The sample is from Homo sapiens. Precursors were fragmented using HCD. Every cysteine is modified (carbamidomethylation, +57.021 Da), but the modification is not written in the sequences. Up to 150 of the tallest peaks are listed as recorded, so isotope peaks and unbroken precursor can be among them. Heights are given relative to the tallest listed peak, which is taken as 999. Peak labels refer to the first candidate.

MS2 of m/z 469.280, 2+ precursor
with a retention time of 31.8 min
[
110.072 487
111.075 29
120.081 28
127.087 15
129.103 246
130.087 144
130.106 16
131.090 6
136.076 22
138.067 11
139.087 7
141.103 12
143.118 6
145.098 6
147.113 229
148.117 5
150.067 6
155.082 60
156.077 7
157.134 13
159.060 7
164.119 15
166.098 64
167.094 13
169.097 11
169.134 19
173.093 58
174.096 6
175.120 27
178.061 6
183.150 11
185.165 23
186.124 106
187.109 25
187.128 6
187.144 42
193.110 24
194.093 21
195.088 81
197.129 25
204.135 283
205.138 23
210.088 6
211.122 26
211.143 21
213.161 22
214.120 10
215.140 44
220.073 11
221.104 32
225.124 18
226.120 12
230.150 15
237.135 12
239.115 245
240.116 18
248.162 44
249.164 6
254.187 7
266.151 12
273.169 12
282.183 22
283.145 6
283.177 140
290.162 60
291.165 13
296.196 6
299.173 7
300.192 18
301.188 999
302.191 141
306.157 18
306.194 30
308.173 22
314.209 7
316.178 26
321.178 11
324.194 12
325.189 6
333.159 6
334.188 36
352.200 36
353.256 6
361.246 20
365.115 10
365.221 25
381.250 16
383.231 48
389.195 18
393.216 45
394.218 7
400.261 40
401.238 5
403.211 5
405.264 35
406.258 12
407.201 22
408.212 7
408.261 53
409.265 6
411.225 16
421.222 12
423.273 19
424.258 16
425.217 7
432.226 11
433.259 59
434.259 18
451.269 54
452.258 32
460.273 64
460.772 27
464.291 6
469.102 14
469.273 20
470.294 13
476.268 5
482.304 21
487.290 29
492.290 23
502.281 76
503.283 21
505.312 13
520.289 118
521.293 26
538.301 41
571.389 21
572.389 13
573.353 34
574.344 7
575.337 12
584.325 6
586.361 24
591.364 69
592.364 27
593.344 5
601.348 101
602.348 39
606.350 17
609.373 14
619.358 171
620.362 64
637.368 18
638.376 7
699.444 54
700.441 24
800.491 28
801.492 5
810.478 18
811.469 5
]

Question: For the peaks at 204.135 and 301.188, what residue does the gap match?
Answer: Spacing 97.053 -> proline (P), residue mass 97.053.

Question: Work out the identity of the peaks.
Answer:
immonium H: 110.072
immonium H iso1: 111.075
PG-CO internal: 127.087
y1-H2O: 129.103
y1-NH3: 130.087
y1-H2O iso1: 130.106
y1-NH3 iso1: 131.090
y1: 147.113
y1 iso1: 148.117
PG internal: 155.082
VP-CO internal: 169.134
LV-CO internal: 185.165
y2-H2O: 186.124
y2-NH3: 187.109
y2-H2O iso1: 187.128
TL-CO internal: 187.144
VP internal: 197.129
y2: 204.135
y2 iso1: 205.138
a2: 211.122
LV internal: 213.161
TL internal: 215.140
b2-H2O: 221.104
b2: 239.115
b2 iso1: 240.116
LVS-H2O internal: 282.183
y3-H2O: 283.177
TLV-H2O internal: 296.196
LVS internal: 300.192
y3: 301.188
y3 iso1: 302.191
TLV internal: 314.209
b3-H2O: 334.188
b3: 352.200
y4-NH3: 383.231
y4: 400.261
a4: 423.273
b4-H2O: 433.259
b4-H2O iso1: 434.259
b4: 451.269
p-H2O²⁺: 460.273
p-H2O²⁺ iso1: 460.772
y5: 487.290
b5-H2O: 520.289
b5-H2O iso1: 521.293
b5: 538.301
y6: 586.361
a6: 609.373
b6-H2O: 619.358
b6-H2O iso1: 620.362
b6: 637.368
b6 iso1: 638.376
y7: 699.444
y7 iso1: 700.441
y8: 800.491
y8 iso1: 801.492

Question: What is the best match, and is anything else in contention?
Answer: HTLVSVPGK, almost certain

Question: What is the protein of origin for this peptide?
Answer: Kelch repeat and BTB domain-containing protein 4 (KBTBD4, Q9NVX7), residues 337 to 345.

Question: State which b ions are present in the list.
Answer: b2, b3, b4, b5 and b6.

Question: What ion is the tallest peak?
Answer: The peak at m/z 301.188 belongs to y3, i.e. the last 3 residues (PGK), charge 1+.